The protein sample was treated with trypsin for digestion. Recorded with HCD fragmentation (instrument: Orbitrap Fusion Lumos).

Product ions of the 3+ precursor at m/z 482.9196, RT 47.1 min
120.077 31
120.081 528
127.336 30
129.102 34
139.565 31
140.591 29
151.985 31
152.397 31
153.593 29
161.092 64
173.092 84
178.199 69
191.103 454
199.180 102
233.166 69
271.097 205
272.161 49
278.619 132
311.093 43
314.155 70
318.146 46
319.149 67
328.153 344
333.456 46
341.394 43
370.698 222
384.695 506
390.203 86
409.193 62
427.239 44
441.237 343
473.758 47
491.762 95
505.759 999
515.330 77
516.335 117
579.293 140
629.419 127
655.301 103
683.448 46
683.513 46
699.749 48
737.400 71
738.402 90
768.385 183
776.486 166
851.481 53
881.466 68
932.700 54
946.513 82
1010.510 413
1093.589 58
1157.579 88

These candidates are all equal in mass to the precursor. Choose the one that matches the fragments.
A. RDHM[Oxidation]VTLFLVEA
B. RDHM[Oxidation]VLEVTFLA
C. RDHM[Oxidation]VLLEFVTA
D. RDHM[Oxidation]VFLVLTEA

The answer is C. Looking at matched b and y ions, we get 4 for A, 6 for B, 13 for C and 4 for D.

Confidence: 99%
Fragment ions:
120.081	imm F
173.092	y2-H2O
191.103	y2
272.161	y3-H2O
278.619	b4^2+
319.149	b5-H2O^2+
328.153	b5^2+
384.695	b6^2+
390.203	int. LEF
409.193	b3
441.237	b7^2+
505.759	b8^2+
579.293	b9^2+
655.301	b5
768.385	b6
881.466	b7
946.513	b8-CH4SO
1010.510	b8
1157.579	b9